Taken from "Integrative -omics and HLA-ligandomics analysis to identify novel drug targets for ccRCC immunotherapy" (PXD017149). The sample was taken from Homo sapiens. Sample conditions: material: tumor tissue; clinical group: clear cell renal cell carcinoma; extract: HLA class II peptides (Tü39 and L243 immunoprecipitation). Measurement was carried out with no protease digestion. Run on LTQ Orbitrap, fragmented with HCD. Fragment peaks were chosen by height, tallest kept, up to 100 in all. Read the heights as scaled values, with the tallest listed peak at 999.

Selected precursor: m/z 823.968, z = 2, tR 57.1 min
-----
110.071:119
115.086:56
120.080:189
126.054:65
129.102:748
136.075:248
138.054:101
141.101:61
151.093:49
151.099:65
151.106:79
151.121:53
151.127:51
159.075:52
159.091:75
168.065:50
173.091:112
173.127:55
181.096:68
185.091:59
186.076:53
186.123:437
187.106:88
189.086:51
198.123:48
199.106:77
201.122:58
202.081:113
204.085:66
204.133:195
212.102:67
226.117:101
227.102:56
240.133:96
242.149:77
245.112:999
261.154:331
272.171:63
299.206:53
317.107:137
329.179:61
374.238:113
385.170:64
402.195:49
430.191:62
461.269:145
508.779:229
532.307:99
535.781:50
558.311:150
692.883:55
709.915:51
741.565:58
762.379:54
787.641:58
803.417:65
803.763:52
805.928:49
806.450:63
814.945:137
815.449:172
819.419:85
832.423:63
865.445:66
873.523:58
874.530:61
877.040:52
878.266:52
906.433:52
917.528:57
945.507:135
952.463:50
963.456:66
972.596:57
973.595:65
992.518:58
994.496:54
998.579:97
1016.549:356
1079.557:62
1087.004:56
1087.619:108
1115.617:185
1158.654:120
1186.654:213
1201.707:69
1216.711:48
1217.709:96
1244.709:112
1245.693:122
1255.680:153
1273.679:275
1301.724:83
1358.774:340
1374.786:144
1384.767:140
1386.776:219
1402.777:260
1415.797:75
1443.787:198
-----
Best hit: IGGPRSYTIAVASLGKG
Confidence: 99%
Alternatives: -
PTMs: none
Formula: C73H123N21O22
Theoretical neutral mass: 1645.9152 Da
Backbone bonds with an ion: 8 of 16
Source protein: Alpha-galactosidase A (GLA, P06280)
Organism: Homo sapiens
Peak labels:
y2 204.133
y3 261.154
y4 374.238
y5 461.269
y6 532.307
b8 832.423
b9 945.507
b10 1016.549
b10++ 508.779
b11 1115.617
b11++ 558.311
b12 1186.654
b13 1273.679
b14 1386.776
b15 1443.787
y2-H2O 186.123
y2-NH3 187.106
y14-NH3 1402.777
b13-H2O 1255.680
a11 1087.619
a12 1158.654
a13 1245.693
a14 1358.774
a15 1415.797
prec-H2O++ 814.945
prec-NH3++ 815.449
int. GGP 212.102
int. AVA 242.149
int. LGK 299.206
int. AVAS 329.179
imm(Y) 136.075